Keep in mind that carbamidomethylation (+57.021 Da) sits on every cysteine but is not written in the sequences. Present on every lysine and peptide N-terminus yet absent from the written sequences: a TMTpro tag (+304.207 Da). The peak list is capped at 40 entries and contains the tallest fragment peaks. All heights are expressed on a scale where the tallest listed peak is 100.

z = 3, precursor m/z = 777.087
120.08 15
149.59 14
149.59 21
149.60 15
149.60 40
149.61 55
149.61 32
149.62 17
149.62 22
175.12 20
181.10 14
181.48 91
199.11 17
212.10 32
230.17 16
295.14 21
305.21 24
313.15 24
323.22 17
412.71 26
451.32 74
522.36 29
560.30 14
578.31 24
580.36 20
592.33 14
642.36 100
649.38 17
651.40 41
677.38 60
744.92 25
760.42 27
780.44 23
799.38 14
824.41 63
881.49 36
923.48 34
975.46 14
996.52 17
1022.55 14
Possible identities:
- GESVM(ox)VVPTLSEEEAK	confident, 99%
Modified residues: oxidation on M5 | Formula: C88[13C]14H171N19[15N]4O35S | Theoretical neutral mass: 2328.2380 Da | Matched intensity: 39% | Taxon: Mus musculus | Precursor neutral mass: 2328.239 Da
Fragment matches: 305.21 = tag ion; 451.32 = y1; 522.36 = y2; 560.30 = b3-H2O; 578.31 = b3; 649.38 = a4; 651.40 = y3; 677.38 = b4; 760.42 = b5-CH4SO; 780.44 = y4; 824.41 = b5; 923.48 = b6; 996.52 = y6; 1022.55 = b7

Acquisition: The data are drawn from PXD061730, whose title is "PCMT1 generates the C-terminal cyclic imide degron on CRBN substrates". Species in the dataset: Homo sapiens and Mus musculus. Conditions of this sample: run type: fraction series; material: hippocampus; tmt channels: wild type and Crbn knockout mice (4 each); fraction: 14. Proteolysis: trypsin. The mass spectrometer used was Orbitrap Eclipse, with HCD as the fragmentation method.